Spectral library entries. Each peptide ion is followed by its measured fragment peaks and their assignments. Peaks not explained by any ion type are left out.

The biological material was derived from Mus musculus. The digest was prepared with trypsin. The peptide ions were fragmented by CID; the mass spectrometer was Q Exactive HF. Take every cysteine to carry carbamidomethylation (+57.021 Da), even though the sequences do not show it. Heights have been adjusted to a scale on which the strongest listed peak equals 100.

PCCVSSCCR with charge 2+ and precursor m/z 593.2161
• 258.093 = 10% "b2"
• 418.122 = 4% "b3"
• 489.198 = 6% "a4"
• 517.188 = 5% "b4"
• 582.221 = 12% "y4"
• 584.709 = 5% "prec-NH3 2+"
• 669.243 = 47% "y5"
• 768.313 = 23% "y6"
• 928.343 = 42% "y7"
• 1088.374 = 24% "y8"
• 1185.425 = 100% "prec"
Estimated confidence: 99%

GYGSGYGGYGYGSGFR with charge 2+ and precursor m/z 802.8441
• 278.114 = 10% "b3"
• 337.151 = 9% "a4"
• 347.134 = 8% "b4-H2O"
• 365.145 = 5% "b4"
• 404.156 = 16% "b5-H2O"
• 422.167 = 18% "b5"
• 466.241 = 5% "y4"
• 523.262 = 49% "y5"
• 557.236 = 19% "a6"
• 567.221 = 34% "b6-H2O"
• 585.226 = 12% "b6"
• 592.266 = 7% "y11 2+"
• 614.260 = 16% "a7"
• 624.247 = 31% "b7-H2O"
• 642.250 = 15% "b7"
• 664.290 = 16% "y13 2+"
• 686.324 = 29% "y6"
• 699.272 = 7% "b8"
• 743.346 = 76% "y7"
• 774.338 = 14% "y15 2+"
• 844.324 = 18% "b9-H2O"
• 862.337 = 16% "b9"
• 906.408 = 23% "y8"
• 963.435 = 33% "y9"
• 1020.454 = 100% "y10"
• 1183.516 = 25% "y11"
• 1240.534 = 26% "y12"
• 1366.586 = 16% "y14-H2O"
• 1384.591 = 37% "y14"
Estimated confidence: 99%